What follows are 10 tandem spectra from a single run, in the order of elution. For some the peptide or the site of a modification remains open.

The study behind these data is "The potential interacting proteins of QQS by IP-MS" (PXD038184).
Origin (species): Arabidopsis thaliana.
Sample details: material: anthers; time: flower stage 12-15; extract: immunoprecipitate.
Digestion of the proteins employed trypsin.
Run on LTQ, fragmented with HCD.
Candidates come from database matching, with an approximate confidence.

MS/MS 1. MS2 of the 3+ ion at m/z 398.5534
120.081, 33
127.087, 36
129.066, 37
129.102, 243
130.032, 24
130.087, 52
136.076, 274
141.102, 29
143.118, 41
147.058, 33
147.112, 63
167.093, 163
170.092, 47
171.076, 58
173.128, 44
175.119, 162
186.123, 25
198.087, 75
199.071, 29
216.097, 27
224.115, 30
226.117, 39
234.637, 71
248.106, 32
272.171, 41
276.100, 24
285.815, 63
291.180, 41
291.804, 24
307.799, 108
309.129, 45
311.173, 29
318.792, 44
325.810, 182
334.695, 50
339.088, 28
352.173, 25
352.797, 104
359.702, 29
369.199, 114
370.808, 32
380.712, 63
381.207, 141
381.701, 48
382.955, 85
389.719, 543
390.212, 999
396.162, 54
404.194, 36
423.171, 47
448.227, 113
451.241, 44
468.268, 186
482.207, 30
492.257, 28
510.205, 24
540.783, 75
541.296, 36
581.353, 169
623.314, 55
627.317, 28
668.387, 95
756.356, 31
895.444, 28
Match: IGKPH(cam)TVPC(cam)K
P(correct): 0.35
Not ruled out: nothing close
Fragment matches:
147.112 → y1+
404.194 → y3+
895.444 → y7+
448.227 → y7++
540.783 → y9++
129.102 → y1-H2O+
130.087 → y1-NH3+
141.102 → b3-H2O++
143.118 → a2+

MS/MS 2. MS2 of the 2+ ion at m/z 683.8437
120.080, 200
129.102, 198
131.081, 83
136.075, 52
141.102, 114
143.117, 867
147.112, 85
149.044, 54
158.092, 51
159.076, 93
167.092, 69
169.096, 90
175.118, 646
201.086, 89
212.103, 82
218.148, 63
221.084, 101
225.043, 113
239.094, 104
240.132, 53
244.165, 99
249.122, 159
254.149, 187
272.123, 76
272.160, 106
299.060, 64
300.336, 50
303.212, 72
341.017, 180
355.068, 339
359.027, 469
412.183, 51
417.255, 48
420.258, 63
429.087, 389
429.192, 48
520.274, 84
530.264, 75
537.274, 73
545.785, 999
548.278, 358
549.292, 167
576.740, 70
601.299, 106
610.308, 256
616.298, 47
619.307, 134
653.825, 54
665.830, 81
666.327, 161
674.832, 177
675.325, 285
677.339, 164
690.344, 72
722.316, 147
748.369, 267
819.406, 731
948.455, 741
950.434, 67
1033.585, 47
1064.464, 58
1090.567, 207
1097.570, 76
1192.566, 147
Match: FEK(me)EAAEMNKR
P(correct): 0.90
Not ruled out: nothing close
Calculated monoisotopic mass: 1365.6711 Da
Cleavages seen: 9 of 10
Fragment matches:
175.118 → y1+
303.212 → y2+
417.255 → y3+
677.339 → y5+
748.369 → y6+
819.406 → y7+
948.455 → y8+
1090.567 → y9+
545.785 → y9++
610.308 → y10++
548.278 → b4+
619.307 → b5+
690.344 → b6+
950.434 → b8+
1064.464 → b9+
1192.566 → b10+
158.092 → y1-NH3+
537.274 → y9-NH3++
530.264 → b4-H2O+
601.299 → b5-H2O+
249.122 → a2+
520.274 → a4+
674.832 → precursor-H2O++
675.325 → precursor-NH3++
201.086 → int. EA
244.165 → int. EK(me)-CO
254.149 → int. EK(me)-H2O
272.123 → int. EAA
272.160 → int. EK(me)
120.080 → Imm-F

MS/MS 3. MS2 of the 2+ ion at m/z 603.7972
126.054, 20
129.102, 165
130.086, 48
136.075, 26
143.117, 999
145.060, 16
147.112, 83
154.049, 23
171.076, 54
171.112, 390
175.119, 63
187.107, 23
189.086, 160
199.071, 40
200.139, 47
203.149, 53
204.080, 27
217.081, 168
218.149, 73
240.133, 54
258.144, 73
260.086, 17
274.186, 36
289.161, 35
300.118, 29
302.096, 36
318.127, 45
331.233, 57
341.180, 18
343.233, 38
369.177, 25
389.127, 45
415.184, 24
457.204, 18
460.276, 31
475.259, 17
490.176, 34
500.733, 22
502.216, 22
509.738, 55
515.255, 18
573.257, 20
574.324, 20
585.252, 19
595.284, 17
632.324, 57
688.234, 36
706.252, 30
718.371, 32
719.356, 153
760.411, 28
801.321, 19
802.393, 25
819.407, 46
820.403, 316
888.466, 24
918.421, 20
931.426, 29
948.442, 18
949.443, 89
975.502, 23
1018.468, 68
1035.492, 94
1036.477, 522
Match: AVSETSD(cam)ELAK
P(correct): 0.70
Not ruled out: nothing close
Fragment matches:
147.112 → y1+
218.149 → y2+
331.233 → y3+
460.276 → y4+
632.324 → y5+
719.356 → y6+
820.403 → y7+
949.443 → y8+
1036.477 → y9+
171.112 → b2+
258.144 → b3+
129.102 → y1-H2O+
130.086 → y1-NH3+
200.139 → y2-H2O+
802.393 → y7-H2O+
931.426 → y8-H2O+
1018.468 → y9-H2O+
509.738 → y9-H2O++
240.133 → b3-H2O+
369.177 → b4-H2O+
143.117 → a2+
595.284 → precursor-NH3++
171.076 → int. TS-H2O
187.107 → int. VS
189.086 → int. TS
199.071 → int. SE-H2O
217.081 → int. SE
260.086 → int. SD(cam)
300.118 → int. SET-H2O
302.096 → int. D(cam)E
318.127 → int. SET
389.127 → int. SD(cam)E
415.184 → int. D(cam)EL
490.176 → int. ETSD(cam)
502.216 → int. SD(cam)EL

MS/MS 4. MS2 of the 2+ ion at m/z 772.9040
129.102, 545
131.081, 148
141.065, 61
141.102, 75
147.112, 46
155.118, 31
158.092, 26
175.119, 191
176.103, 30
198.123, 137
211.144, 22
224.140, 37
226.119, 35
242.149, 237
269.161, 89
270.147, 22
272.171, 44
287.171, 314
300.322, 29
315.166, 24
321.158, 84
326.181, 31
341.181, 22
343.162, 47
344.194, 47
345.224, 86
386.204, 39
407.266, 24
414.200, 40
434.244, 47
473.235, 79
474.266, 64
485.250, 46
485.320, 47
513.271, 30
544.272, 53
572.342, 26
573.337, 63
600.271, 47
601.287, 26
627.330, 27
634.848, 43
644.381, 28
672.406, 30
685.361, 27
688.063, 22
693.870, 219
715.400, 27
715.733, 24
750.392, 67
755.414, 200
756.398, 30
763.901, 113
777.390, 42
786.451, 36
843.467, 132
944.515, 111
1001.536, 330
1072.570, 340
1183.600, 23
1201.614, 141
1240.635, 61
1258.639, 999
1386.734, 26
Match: (cam)-TKGEAGTGNVVEAVR
P(correct): 0.80
Not ruled out: nothing close
Fragment matches:
175.119 → y1+
345.224 → y3+
474.266 → y4+
573.337 → y5+
672.406 → y6+
786.451 → y7+
843.467 → y8+
944.515 → y9+
1001.536 → y10+
1072.570 → y11+
1201.614 → y12+
1258.639 → y13+
1386.734 → y14+
693.870 → y14++
287.171 → b2+
344.194 → b3+
473.235 → b4+
544.272 → b5+
601.287 → b6+
158.092 → y1-NH3+
1183.600 → y12-H2O+
1240.635 → y13-H2O+
685.361 → y14-NH3++
269.161 → b2-H2O+
270.147 → b2-NH3+
326.181 → b3-H2O+
343.162 → b7-NH3++
131.081 → a1+
763.901 → precursor-H2O++
315.166 → int. KGE
386.204 → int. KGEA

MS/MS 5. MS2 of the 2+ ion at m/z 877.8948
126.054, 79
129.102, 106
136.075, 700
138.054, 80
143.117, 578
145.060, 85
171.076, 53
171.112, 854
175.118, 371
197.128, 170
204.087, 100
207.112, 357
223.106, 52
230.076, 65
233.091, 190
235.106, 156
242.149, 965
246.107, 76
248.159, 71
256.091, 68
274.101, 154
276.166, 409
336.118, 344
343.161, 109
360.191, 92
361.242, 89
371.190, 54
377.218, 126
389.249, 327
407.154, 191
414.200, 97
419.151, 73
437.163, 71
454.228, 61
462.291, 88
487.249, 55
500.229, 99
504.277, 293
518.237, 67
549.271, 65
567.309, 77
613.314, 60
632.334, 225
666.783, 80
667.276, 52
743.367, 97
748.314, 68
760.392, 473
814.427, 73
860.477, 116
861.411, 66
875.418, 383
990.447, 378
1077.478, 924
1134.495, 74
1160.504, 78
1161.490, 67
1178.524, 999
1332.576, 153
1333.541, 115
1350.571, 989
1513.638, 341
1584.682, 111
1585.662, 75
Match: GLAYD(cam)TSDDQQDITR
P(correct): 0.75
Not ruled out: nothing close
Fragment matches:
175.118 → y1+
276.166 → y2+
389.249 → y3+
504.277 → y4+
632.334 → y5+
760.392 → y6+
875.418 → y7+
990.447 → y8+
1077.478 → y9+
1178.524 → y10+
1350.571 → y11+
1513.638 → y12+
1584.682 → y13+
171.112 → b2+
242.149 → b3+
487.249 → y4-NH3+
743.367 → y6-NH3+
1160.504 → y10-H2O+
1161.490 → y10-NH3+
1333.541 → y11-NH3+
666.783 → y11-H2O++
667.276 → y11-NH3++
748.314 → y12-H2O++
143.117 → a2+
207.112 → int. AY-CO
235.106 → int. AY
246.107 → int. D(cam)T-CO
256.091 → int. D(cam)T-H2O
274.101 → int. D(cam)T
336.118 → int. YD(cam)
407.154 → int. AYD(cam)
437.163 → int. YD(cam)T
136.075 → Imm-Y

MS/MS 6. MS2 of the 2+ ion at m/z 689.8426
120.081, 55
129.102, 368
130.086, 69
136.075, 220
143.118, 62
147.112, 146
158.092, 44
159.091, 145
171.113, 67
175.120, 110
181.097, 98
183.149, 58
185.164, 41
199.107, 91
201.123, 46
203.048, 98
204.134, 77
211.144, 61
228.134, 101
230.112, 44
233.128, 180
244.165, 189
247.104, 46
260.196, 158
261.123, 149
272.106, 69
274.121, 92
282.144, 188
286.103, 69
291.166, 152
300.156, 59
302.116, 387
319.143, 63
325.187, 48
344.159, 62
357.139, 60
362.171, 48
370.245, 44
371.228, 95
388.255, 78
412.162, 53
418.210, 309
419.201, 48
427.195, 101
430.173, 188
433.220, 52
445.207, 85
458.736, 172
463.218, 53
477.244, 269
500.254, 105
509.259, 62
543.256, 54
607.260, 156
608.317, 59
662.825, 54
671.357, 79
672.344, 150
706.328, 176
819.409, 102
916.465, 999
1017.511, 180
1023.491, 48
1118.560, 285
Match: YPTTPIVC(pam)SGNR
P(correct): 0.75
Not ruled out: nothing close
Fragment matches:
175.120 → y1+
607.260 → y5+
706.328 → y6+
819.409 → y7+
916.465 → y8+
458.736 → y8++
1017.511 → y9+
509.259 → y9++
1118.560 → y10+
261.123 → b2+
362.171 → b3+
463.218 → b4+
158.092 → y1-NH3+
500.254 → y9-H2O++
344.159 → b3-H2O+
445.207 → b4-H2O+
233.128 → a2+
171.113 → int. PT-CO
181.097 → int. PT-H2O
183.149 → int. PI-CO
199.107 → int. PT
211.144 → int. PI
274.121 → int. VC(pam)
282.144 → int. PTT-H2O
300.156 → int. PTT
136.075 → Imm-Y

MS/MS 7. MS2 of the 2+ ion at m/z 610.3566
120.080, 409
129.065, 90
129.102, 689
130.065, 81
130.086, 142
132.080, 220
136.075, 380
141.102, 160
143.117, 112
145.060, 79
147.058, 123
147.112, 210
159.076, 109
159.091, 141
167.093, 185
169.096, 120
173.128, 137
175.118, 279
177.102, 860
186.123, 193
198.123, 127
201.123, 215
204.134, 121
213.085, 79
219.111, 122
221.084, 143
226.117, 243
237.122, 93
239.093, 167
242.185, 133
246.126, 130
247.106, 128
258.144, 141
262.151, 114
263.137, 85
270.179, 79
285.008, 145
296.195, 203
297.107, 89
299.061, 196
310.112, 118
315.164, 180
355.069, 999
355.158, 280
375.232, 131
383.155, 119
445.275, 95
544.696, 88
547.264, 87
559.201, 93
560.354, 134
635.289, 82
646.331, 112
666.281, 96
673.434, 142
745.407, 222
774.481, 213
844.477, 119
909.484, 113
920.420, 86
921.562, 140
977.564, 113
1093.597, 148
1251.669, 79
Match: unknown

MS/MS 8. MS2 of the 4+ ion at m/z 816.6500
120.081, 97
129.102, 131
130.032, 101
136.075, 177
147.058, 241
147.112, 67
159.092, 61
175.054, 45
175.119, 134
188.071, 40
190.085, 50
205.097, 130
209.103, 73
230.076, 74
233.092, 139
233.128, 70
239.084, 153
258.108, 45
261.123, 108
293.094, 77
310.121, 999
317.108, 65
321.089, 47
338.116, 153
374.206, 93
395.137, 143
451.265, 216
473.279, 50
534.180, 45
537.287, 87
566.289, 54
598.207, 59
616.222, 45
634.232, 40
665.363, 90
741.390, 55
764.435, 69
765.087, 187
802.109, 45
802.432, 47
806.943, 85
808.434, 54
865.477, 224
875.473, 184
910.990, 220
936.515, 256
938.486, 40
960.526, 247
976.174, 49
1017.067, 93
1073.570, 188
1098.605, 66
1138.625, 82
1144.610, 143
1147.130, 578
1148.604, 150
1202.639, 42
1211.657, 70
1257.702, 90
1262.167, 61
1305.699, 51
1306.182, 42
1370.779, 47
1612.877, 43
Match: C(pam)YGGDSSTEPYIVAHNQLLAHATVVDLYR
P(correct): 0.75
Not ruled out: nothing close
Fragment matches:
175.119 → y1+
451.265 → y3+
566.289 → y4+
665.363 → y5+
764.435 → y6+
865.477 → y7+
936.515 → y8+
1073.570 → y9+
537.287 → y9++
1144.610 → y10+
1257.702 → y11+
1370.779 → y12+
1612.877 → y14+
806.943 → y14++
875.473 → y15++
910.990 → y16++
960.526 → y17++
1017.067 → y18++
1098.605 → y19++
1147.130 → y20++
765.087 → y20+++
1211.657 → y21++
1262.167 → y22++
1305.699 → y23++
338.116 → b2+
395.137 → b3+
374.206 → y6-NH3++
1138.625 → y20-NH3++
1202.639 → y21-H2O++
147.058 → a1+
310.121 → a2+
209.103 → int. AH
230.076 → int. GGD
233.128 → int. PY-CO
261.123 → int. PY
317.108 → int. GGDS
473.279 → int. PYIV
136.075 → Imm-Y

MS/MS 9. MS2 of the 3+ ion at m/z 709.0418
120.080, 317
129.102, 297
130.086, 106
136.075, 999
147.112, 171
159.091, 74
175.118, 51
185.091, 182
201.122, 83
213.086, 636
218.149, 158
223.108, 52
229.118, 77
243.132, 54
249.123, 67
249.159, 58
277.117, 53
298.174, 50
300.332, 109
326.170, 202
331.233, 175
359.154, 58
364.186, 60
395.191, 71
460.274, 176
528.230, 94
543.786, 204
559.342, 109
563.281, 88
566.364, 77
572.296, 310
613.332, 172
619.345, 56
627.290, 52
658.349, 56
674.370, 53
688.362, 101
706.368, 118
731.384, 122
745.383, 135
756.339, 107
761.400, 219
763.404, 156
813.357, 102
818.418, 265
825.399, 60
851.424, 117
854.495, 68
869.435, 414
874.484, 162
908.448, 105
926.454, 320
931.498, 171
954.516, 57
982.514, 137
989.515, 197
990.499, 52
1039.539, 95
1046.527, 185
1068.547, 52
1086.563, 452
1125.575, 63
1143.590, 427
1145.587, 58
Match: (cam)-KFETLSYLPDLSDVELAK
P(correct): 0.30
Not ruled out: KFE(cam)TLSYLPDLSDVELAK (prob. 0.25); KFETLSYLPD(cam)LSDVELAK (prob. 0.15)
Fragment matches, assuming the first:
147.112 → y1+
218.149 → y2+
331.233 → y3+
460.274 → y4+
559.342 → y5+
674.370 → y6+
761.400 → y7+
874.484 → y8+
989.515 → y9+
1086.563 → y10+
543.786 → y10++
563.281 → b4+
926.454 → b7+
1039.539 → b8+
129.102 → y1-H2O+
130.086 → y1-NH3+
201.122 → y2-NH3+
1068.547 → y10-H2O+
223.108 → b3-NH3++
658.349 → b5-H2O+
745.383 → b6-H2O+
908.448 → b7-H2O+
185.091 → int. PD-CO
213.086 → int. PD
229.118 → int. DL
243.132 → int. EL
249.123 → int. FE-CO
277.117 → int. FE
326.170 → int. LPD
364.186 → int. LSY
528.230 → int. PDLSD
120.080 → Imm-F
136.075 → Imm-Y

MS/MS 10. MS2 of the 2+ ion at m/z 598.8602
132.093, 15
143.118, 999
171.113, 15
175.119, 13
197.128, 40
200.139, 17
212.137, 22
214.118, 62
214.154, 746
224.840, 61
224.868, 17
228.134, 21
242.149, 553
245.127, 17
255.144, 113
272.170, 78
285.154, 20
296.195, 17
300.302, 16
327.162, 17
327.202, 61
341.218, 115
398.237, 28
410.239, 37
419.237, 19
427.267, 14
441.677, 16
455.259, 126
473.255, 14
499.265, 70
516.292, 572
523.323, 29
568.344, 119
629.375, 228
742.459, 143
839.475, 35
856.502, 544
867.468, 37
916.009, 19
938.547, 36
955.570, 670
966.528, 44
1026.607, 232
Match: (cam)-LAVNLIPFPR
P(correct): 0.90
Not ruled out: nothing close
Calculated monoisotopic mass: 1195.7077 Da
Cleavages seen: 9 of 9
Fragment matches:
175.119 → y1+
272.170 → y2+
419.237 → y3+
516.292 → y4+
629.375 → y5+
742.459 → y6+
856.502 → y7+
955.570 → y8+
1026.607 → y9+
171.113 → b1+
242.149 → b2+
341.218 → b3+
455.259 → b4+
568.344 → b5+
255.144 → y2-NH3+
499.265 → y4-NH3+
839.475 → y7-NH3+
938.547 → y8-NH3+
143.118 → a1+
214.154 → a2+
427.267 → a4+
200.139 → int. NL-CO
214.118 → int. VN
228.134 → int. NL
245.127 → int. PF
285.154 → int. AVN
327.202 → int. VNL
398.237 → int. AVNL